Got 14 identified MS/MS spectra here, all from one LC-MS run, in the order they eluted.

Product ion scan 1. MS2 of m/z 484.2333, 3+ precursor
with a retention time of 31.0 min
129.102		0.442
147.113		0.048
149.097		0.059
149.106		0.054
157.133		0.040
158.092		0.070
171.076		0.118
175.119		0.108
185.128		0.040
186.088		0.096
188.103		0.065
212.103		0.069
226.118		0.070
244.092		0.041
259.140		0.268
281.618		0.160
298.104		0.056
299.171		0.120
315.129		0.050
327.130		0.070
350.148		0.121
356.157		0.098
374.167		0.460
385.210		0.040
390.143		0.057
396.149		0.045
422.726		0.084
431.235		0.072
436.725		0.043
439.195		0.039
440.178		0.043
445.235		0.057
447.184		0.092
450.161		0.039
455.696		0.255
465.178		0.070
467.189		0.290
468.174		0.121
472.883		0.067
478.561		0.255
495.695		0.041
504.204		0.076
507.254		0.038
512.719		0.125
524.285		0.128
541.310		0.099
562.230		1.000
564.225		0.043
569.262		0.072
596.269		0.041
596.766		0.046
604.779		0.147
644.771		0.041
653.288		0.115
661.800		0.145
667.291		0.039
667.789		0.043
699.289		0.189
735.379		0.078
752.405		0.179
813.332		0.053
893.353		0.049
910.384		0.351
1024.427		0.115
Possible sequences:
#1 KNALNPNHPC[+58.0055]ER [0.90]
Source protein: Pyruvate:ferredoxin (Flavodoxin) oxidoreductase (nifJ, A0ABV1D9L2)
Protein positions: 205-216
Observed mass: 1449.678 Da
Explained peaks: 175.119 -> y1, 465.178 -> y3, 562.230 -> y4, 281.618 -> y4²⁺, 699.289 -> y5, 350.148 -> y5²⁺, 813.332 -> y6, 910.384 -> y7, 455.696 -> y7²⁺, 1024.427 -> y8, 512.719 -> y8²⁺, 569.262 -> y9²⁺, 604.779 -> y10²⁺, 661.800 -> y11²⁺, 541.310 -> b5, 752.405 -> b7, 445.235 -> b8²⁺, 158.092 -> y1-NH3, 893.353 -> y7-NH3, 447.184 -> y7-NH3²⁺, 504.204 -> y8-NH3²⁺, 596.269 -> y10-NH3²⁺, 653.288 -> y11-NH3²⁺, 226.118 -> b2-NH3, 524.285 -> b5-NH3, 735.379 -> b7-NH3, 436.725 -> b8-NH3²⁺, 478.561 -> precursor-NH3³⁺, 157.133 -> int AL-CO, 185.128 -> int AL, 186.088 -> int NA, 212.103 -> int NP, 299.171 -> int NAL, 596.766 -> y10-NH3²⁺ M+1

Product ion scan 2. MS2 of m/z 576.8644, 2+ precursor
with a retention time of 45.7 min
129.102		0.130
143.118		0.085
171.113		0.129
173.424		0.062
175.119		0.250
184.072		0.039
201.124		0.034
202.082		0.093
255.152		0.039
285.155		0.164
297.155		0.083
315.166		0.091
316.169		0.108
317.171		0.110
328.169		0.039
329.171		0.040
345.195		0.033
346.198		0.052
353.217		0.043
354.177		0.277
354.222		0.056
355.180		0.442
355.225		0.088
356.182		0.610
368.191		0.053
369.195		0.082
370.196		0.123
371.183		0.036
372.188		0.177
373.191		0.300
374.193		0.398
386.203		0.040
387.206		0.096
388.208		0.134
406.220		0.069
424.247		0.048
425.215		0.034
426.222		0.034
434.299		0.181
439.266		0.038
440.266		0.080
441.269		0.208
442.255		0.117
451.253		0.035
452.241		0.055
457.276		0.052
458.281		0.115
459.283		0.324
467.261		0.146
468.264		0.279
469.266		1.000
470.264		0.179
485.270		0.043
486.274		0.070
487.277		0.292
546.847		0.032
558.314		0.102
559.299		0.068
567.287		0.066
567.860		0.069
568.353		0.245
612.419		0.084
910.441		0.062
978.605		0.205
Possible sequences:
#1 AVDRVPVLKR [0.90]
Modified residues: none
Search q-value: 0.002
Observed mass: 1151.714 Da
Order not fixed by the main ion series: A1-V2, R4-V5, P6-K9
Explained peaks: 175.119 -> y1, 612.419 -> y5, 434.299 -> y7²⁺, 171.113 -> b2, 978.605 -> b9, 425.215 -> b4-NH3, 143.118 -> a2, 567.860 -> precursor-H2O²⁺, 568.353 -> precursor-NH3²⁺

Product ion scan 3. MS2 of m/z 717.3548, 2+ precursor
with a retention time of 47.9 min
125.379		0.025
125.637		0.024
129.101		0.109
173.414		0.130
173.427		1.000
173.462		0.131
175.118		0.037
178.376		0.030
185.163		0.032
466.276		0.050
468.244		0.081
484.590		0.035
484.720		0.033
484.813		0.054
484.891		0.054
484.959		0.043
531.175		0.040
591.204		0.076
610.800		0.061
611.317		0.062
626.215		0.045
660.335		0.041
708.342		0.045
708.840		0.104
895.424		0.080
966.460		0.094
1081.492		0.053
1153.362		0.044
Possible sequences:
#1 [-17.0265]-QLKDAGQEDKYR [0.90]
Modified residues: cyclisation to pyroglutamate on the N-terminus
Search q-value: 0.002
Observed mass: 1432.695 Da
Order not fixed by the main ion series: Q1-K3, G6-D9, K10-Y11
Explained peaks: 175.118 -> y1, 466.276 -> y3, 895.424 -> y7, 966.460 -> y8, 1081.492 -> y9, 468.244 -> b4, 484.720 -> b9²⁺, 708.342 -> precursor-H2O²⁺, 708.840 -> precursor-NH3²⁺

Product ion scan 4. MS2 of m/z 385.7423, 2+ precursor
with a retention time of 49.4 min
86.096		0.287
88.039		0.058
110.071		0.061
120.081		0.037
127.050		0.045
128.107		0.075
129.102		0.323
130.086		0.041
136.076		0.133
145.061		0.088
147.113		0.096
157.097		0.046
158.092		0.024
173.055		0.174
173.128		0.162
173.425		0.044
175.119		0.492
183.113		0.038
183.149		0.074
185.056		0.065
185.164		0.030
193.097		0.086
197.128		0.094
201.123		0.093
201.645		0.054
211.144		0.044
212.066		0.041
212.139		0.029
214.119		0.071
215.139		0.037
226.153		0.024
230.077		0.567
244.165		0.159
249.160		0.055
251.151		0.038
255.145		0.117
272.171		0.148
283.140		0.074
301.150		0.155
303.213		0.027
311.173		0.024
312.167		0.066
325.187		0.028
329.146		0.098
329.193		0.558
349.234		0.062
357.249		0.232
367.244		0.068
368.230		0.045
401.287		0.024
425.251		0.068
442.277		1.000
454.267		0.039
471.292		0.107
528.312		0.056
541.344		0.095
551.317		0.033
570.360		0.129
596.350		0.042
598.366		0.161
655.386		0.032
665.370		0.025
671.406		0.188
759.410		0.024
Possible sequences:
#1 VTVNPIK [0.95]
Modified residues: none
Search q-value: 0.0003
Observed mass: 769.470 Da
Order not fixed by the main ion series: P5-I6
Explained peaks: 147.113 -> y1, 357.249 -> y3, 471.292 -> y4, 570.360 -> y5, 671.406 -> y6, 201.123 -> b2, 129.102 -> y1-H2O, 130.086 -> y1-NH3, 454.267 -> y4-NH3, 183.113 -> b2-H2O, 173.128 -> a2, 86.096 -> Imm-L/I

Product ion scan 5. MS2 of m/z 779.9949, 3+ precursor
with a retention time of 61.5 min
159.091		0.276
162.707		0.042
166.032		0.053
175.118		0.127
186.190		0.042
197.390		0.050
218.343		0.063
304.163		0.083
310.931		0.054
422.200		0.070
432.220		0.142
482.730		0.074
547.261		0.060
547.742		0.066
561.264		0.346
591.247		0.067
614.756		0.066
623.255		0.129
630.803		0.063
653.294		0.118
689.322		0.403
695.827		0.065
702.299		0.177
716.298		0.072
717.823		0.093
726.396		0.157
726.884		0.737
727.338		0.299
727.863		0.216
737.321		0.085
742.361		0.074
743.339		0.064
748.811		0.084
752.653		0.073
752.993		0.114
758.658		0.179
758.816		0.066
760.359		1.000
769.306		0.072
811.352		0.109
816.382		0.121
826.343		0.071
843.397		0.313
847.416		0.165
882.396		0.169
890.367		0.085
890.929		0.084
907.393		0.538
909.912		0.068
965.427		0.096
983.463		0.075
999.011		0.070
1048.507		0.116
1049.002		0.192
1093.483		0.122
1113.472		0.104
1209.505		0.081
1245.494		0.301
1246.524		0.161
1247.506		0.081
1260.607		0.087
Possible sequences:
#1 IGDTHEGTATM[+15.9949]DWM[+15.9949]AQEQER [0.99]
Modified residues: oxidation on M11 and oxidation on M14
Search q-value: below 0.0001
Observed mass: 2336.963 Da
Order not fixed by the main ion series: I1-E6, G7-T8, T10-D12
Explained peaks: 175.118 -> y1, 304.163 -> y2, 432.220 -> y3, 561.264 -> y4, 689.322 -> y5, 760.359 -> y6, 907.393 -> y7, 1093.483 -> y8, 653.294 -> b6, 811.352 -> b8, 882.396 -> b9, 1245.494 -> b12, 623.255 -> b12²⁺, 716.298 -> b13²⁺, 743.339 -> y6-NH3, 843.397 -> y7-CH4SO, 890.367 -> y7-NH3, 965.427 -> b10-H2O, 758.658 -> precursor-CH4SO³⁺, 159.091 -> Imm-W

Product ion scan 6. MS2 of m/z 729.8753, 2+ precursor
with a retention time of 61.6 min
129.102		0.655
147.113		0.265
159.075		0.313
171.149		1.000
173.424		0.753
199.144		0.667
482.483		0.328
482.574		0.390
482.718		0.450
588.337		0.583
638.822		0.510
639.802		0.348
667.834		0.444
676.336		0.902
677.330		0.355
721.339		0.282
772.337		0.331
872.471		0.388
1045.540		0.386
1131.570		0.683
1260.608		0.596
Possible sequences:
#1 VVESGDGQVAGLEAK [0.90]
Modified residues: none
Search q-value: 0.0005
Source protein: NADPH-dependent glutamate synthase beta subunit-like oxidoreductase (ABID13_004336, A0ABV2G3J8)
Protein positions: 448-462
Observed mass: 1457.736 Da
Order not fixed by the main ion series: S4-D6, G7-Q8, A10-A14
Explained peaks: 147.113 -> y1, 588.337 -> y6, 872.471 -> y9, 1131.570 -> y12, 1260.608 -> y13, 199.144 -> b2, 772.337 -> b8, 129.102 -> y1-H2O, 171.149 -> a2

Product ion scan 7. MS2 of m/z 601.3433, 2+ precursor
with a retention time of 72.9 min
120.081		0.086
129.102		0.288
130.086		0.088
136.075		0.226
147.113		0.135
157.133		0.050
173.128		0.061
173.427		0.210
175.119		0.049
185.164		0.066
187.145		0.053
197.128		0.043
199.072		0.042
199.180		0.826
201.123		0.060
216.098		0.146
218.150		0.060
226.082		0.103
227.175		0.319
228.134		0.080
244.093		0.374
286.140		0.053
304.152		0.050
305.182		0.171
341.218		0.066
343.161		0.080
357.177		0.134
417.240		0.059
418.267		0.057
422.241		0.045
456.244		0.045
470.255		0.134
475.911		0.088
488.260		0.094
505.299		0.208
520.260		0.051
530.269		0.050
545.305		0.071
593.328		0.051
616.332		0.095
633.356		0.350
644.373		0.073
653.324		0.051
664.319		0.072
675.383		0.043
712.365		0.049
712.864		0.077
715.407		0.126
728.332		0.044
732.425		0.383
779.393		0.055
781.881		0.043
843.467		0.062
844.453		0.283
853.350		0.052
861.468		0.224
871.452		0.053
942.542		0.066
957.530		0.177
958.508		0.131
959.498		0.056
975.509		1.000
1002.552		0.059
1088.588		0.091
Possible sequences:
#1 LLNEVQSISAK [0.99]
Modified residues: none
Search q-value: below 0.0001
Source protein: tRNA-2-methylthio-N(6)-dimethylallyladenosine synthase (CLOSTASPAR_02864, C0D0S7)
Protein positions: 44-54
Observed mass: 1200.672 Da
Order not fixed by the main ion series: none
Explained peaks: 147.113 -> y1, 218.150 -> y2, 305.182 -> y3, 418.267 -> y4, 505.299 -> y5, 633.356 -> y6, 732.425 -> y7, 861.468 -> y8, 975.509 -> y9, 488.260 -> y9²⁺, 1088.588 -> y10, 227.175 -> b2, 341.218 -> b3, 129.102 -> y1-H2O, 130.086 -> y1-NH3, 201.123 -> y2-NH3, 616.332 -> y6-NH3, 199.180 -> a2, 216.098 -> int QS, 226.082 -> int NE-H2O, 228.134 -> int LN, 244.093 -> int NE, 343.161 -> int NEV, 357.177 -> int LNE, 456.244 -> int LNEV

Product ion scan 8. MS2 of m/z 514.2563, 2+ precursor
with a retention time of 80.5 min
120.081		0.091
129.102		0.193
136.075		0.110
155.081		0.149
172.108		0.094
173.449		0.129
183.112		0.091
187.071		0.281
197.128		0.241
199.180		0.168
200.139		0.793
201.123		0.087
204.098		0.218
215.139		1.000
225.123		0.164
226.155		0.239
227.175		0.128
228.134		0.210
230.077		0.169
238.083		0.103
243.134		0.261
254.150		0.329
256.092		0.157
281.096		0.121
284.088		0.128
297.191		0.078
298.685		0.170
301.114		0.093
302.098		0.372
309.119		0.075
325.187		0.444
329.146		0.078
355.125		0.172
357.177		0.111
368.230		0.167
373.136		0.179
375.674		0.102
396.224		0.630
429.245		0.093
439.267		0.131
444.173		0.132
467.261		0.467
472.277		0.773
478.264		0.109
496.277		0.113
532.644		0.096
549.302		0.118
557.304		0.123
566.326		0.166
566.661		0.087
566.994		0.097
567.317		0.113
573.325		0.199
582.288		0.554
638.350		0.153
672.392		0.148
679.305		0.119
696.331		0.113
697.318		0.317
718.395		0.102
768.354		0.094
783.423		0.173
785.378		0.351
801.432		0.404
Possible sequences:
#1 ELPGVAAADNA [0.99]
Modified residues: none
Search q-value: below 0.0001
Source protein: Phosphoglycerate kinase (pgk, C0CYP0)
Protein positions: 395-405
Observed mass: 1026.498 Da
Order not fixed by the main ion series: E1-L2, P3-V5, A8-D9, N10-A11
Explained peaks: 204.098 -> y2, 785.378 -> y9, 243.134 -> b2, 496.277 -> b5, 567.317 -> b6, 638.350 -> b7, 187.071 -> y2-NH3, 301.114 -> y3-H2O, 302.098 -> y3-NH3, 373.136 -> y4-NH3, 444.173 -> y5-NH3, 768.354 -> y9-NH3, 225.123 -> b2-H2O, 478.264 -> b5-H2O, 549.302 -> b6-H2O, 215.139 -> a2, 228.134 -> int GVA, 254.150 -> int PGV, 325.187 -> int PGVA, 329.146 -> int AAAD, 396.224 -> int PGVAA, 467.261 -> int PGVAAA

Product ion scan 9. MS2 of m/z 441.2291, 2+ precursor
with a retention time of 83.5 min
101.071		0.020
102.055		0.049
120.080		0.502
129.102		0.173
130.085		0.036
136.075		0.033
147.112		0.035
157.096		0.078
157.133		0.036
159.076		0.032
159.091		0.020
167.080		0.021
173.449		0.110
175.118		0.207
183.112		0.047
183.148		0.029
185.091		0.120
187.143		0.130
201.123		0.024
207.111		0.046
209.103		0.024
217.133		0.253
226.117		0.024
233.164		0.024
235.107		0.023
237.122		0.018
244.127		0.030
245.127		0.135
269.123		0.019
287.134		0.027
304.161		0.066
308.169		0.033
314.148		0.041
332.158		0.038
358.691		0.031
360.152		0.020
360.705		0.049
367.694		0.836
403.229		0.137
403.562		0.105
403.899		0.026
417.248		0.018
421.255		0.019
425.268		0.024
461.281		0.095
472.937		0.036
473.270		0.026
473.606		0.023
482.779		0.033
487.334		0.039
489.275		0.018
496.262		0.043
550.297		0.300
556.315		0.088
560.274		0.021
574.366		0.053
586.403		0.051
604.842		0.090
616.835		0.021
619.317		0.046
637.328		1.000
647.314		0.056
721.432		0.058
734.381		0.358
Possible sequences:
#1 FPSFVER [0.99]
Modified residues: none
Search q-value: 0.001
Observed mass: 880.444 Da
Order not fixed by the main ion series: none
Explained peaks: 175.118 -> y1, 304.161 -> y2, 403.229 -> y3, 550.297 -> y4, 637.328 -> y5, 734.381 -> y6, 367.694 -> y6²⁺, 245.127 -> b2, 332.158 -> b3, 287.134 -> y2-NH3, 619.317 -> y5-H2O, 358.691 -> y6-H2O²⁺, 314.148 -> b3-H2O, 217.133 -> a2, 157.096 -> int PS-CO, 167.080 -> int PS-H2O, 185.091 -> int PS, 207.111 -> int SF-CO, 235.107 -> int SF, 560.274 -> int PSFVE, 102.055 -> Imm-E, 120.080 -> Imm-F

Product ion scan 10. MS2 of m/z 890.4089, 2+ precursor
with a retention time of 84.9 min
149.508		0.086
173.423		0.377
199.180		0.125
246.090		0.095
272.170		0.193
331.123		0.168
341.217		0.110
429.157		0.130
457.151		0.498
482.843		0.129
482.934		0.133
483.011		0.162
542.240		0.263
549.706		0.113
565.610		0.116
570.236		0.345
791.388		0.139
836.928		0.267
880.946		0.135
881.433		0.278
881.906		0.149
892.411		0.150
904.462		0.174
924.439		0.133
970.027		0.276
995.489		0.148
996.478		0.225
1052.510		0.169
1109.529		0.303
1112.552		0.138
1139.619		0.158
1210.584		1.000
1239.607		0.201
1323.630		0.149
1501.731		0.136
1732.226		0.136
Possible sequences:
#1 AC[+58.0055]SHITGGGFYENIPR [0.90]
Source protein: Phosphoribosylformylglycinamidine cyclo-ligase (purM, C0D493)
Protein positions: 245-260
Observed mass: 1778.803 Da
Explained peaks: 272.170 -> y2, 995.489 -> y8, 1052.510 -> y9, 1109.529 -> y10, 1210.584 -> y11, 457.151 -> b4, 570.236 -> b5, 542.240 -> a5

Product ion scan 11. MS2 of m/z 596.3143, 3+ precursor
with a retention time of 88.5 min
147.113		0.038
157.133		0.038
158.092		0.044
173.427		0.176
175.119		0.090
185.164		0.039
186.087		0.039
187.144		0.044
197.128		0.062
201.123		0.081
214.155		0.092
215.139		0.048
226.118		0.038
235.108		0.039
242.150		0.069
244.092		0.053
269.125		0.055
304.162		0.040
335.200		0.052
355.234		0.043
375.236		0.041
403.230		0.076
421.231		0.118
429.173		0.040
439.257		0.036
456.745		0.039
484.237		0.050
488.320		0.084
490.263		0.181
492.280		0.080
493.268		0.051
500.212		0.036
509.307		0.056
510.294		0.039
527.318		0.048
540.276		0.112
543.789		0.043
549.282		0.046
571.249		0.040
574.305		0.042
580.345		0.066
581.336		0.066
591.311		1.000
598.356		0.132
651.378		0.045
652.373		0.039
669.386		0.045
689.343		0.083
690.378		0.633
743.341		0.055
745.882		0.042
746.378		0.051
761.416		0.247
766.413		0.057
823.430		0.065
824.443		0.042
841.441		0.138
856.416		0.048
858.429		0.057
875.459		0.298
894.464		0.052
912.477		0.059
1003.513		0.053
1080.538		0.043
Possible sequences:
#1 QIITAAADGANAVTSVER [0.99]
Modified residues: none
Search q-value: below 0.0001
Observed mass: 1785.921 Da
Order not fixed by the main ion series: Q1-I2, T4-A5, A7-D8
Explained peaks: 175.119 -> y1, 304.162 -> y2, 403.230 -> y3, 490.263 -> y4, 591.311 -> y5, 690.378 -> y6, 761.416 -> y7, 875.459 -> y8, 1003.513 -> y10, 242.150 -> b2, 355.234 -> b3, 527.318 -> b5, 598.356 -> b6, 841.441 -> b9, 912.477 -> b10, 158.092 -> y1-NH3, 858.429 -> y8-NH3, 439.257 -> b4-NH3, 509.307 -> b5-H2O, 510.294 -> b5-NH3, 580.345 -> b6-H2O, 651.378 -> b7-H2O, 652.373 -> b7-NH3, 766.413 -> b8-H2O, 823.430 -> b9-H2O, 894.464 -> b10-H2O, 1080.538 -> b12-NH3, 214.155 -> a2, 186.087 -> int AN, 187.144 -> int IT-CO, 197.128 -> int IT-H2O, 201.123 -> int VT, 215.139 -> int IT, 244.092 -> int ADG

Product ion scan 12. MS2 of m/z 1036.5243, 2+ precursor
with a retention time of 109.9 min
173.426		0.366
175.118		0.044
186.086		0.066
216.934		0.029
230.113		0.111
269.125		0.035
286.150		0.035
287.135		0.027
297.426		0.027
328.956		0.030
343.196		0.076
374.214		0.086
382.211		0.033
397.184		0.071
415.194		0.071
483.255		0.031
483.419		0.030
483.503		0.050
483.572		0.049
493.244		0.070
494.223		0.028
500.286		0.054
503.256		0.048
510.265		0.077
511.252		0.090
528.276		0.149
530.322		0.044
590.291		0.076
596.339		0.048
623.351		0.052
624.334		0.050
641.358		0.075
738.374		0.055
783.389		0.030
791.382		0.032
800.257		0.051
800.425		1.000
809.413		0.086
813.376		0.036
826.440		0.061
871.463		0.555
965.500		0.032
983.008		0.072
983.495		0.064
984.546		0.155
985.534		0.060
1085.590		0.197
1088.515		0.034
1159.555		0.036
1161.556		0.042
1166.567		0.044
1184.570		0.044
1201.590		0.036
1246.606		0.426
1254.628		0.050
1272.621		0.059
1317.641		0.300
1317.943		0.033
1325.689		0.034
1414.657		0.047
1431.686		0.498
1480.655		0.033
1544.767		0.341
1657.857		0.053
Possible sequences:
#1 GQTQILNAC[+58.0055]TLAPLSEAQR [0.90]
Observed mass: 2071.034 Da
Explained peaks: 175.118 -> y1, 374.214 -> y3, 503.256 -> y4, 590.291 -> y5, 800.425 -> y7, 871.463 -> y8, 984.546 -> y9, 1085.590 -> y10, 1246.606 -> y11, 1317.641 -> y12, 1431.686 -> y13, 1544.767 -> y14, 1657.857 -> y15, 186.086 -> b2, 287.135 -> b3, 415.194 -> b4, 528.276 -> b5, 641.358 -> b6, 826.440 -> b8, 1088.515 -> b10, 1201.590 -> b11, 1272.621 -> b12, 286.150 -> y2-NH3, 783.389 -> y7-NH3, 1414.657 -> y13-NH3, 269.125 -> b3-H2O, 397.184 -> b4-H2O, 510.265 -> b5-H2O, 511.252 -> b5-NH3, 623.351 -> b6-H2O, 624.334 -> b6-NH3, 738.374 -> b7-NH3, 809.413 -> b8-NH3, 1184.570 -> b11-NH3, 1254.628 -> b12-H2O, 230.113 -> int QT, 343.196 -> int TQI

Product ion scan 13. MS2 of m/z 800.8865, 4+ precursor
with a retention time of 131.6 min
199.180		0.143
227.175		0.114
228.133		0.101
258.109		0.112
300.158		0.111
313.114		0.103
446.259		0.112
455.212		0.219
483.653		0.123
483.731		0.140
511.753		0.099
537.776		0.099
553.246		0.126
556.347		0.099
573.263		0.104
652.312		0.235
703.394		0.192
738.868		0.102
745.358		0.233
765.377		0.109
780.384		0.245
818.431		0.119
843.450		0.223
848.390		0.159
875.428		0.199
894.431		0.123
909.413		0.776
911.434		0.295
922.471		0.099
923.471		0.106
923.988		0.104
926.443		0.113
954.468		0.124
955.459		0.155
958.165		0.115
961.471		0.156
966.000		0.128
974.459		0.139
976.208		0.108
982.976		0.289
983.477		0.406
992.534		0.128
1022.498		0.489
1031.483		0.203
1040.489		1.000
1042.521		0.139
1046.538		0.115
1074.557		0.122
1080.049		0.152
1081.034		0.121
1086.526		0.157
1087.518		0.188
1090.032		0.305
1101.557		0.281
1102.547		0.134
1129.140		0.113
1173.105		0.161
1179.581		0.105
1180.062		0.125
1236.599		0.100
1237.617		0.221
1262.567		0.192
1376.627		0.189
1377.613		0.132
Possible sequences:
#1 KYNM[+15.9949]VQELVDGGTFLLNC[+58.0055]PWDKEGLEK [0.90]
Source protein: Pyruvate:ferredoxin oxidoreductase (nifJ, A0A3E2VL12)
Protein positions: 493-519
Observed mass: 3199.517 Da
Explained peaks: 446.259 -> y4, 703.394 -> y6, 818.431 -> y7, 1101.557 -> y9, 1262.567 -> y10, 1376.627 -> y11, 745.358 -> y12²⁺, 875.428 -> y14²⁺, 954.468 -> y16²⁺, 982.976 -> y17²⁺, 1040.489 -> y18²⁺, 1090.032 -> y19²⁺, 553.246 -> b4, 652.312 -> b5, 780.384 -> b6, 909.413 -> b7, 455.212 -> b7²⁺, 1022.498 -> b8, 511.753 -> b8²⁺, 1236.599 -> b10, 974.459 -> y17-NH3²⁺, 1031.483 -> y18-H2O²⁺, 1081.034 -> y19-H2O²⁺, 961.471 -> b17-NH3²⁺, 199.180 -> int LL-CO, 227.175 -> int LL, 228.133 -> int VQ, 258.109 -> int QE, 300.158 -> int EGL, 983.477 -> y17²⁺ M+1

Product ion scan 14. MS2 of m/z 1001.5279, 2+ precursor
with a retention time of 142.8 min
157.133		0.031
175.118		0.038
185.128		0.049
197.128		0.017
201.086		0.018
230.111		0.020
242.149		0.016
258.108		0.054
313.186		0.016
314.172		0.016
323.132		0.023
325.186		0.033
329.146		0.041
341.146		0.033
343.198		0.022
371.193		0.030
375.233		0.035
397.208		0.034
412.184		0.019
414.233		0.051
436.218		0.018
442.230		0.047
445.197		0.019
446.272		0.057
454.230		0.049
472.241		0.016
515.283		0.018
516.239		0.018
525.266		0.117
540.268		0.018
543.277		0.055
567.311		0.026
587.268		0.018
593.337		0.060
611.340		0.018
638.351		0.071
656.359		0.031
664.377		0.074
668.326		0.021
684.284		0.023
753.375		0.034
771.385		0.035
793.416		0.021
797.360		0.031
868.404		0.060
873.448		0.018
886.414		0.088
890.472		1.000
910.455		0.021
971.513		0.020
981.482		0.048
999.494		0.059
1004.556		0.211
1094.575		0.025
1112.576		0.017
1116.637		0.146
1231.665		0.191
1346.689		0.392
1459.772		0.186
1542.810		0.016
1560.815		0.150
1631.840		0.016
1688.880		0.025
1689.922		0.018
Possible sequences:
#1 LAEGATLDDILPEAFATVR [0.99]
Modified residues: none
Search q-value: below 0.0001
Source protein: Protein translocase subunit SecA (secA, A0A3E2V460)
Protein positions: 52-70
Observed mass: 2001.041 Da
Order not fixed by the main ion series: L1-A2, T17-V18
Explained peaks: 175.118 -> y1, 375.233 -> y3, 446.272 -> y4, 593.337 -> y5, 664.377 -> y6, 793.416 -> y7, 890.472 -> y8, 1116.637 -> y10, 1231.665 -> y11, 1346.689 -> y12, 1459.772 -> y13, 1560.815 -> y14, 1631.840 -> y15, 1688.880 -> y16, 185.128 -> b2, 314.172 -> b3, 371.193 -> b4, 442.230 -> b5, 543.277 -> b6, 656.359 -> b7, 771.385 -> b8, 886.414 -> b9, 999.494 -> b10, 1112.576 -> b11, 873.448 -> y8-NH3, 1542.810 -> y14-H2O, 525.266 -> b6-H2O, 638.351 -> b7-H2O, 753.375 -> b8-H2O, 868.404 -> b9-H2O, 981.482 -> b10-H2O, 1094.575 -> b11-H2O, 157.133 -> a2, 343.198 -> a4, 414.233 -> a5, 515.283 -> a6, 201.086 -> int AE, 230.111 -> int GAT, 258.108 -> int AEG, 329.146 -> int AEGA

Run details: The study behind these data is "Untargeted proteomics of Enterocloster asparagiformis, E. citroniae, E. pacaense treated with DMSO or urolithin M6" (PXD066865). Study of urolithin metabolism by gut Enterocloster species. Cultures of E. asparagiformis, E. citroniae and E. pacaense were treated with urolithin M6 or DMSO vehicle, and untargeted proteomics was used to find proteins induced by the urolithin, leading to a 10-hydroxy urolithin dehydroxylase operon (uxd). Conditions of this sample: material: cell lysate; treatment: vehicle (DMSO); time: 4 h. For digestion, trypsin was used. Mass spectrometer used: Orbitrap Fusion.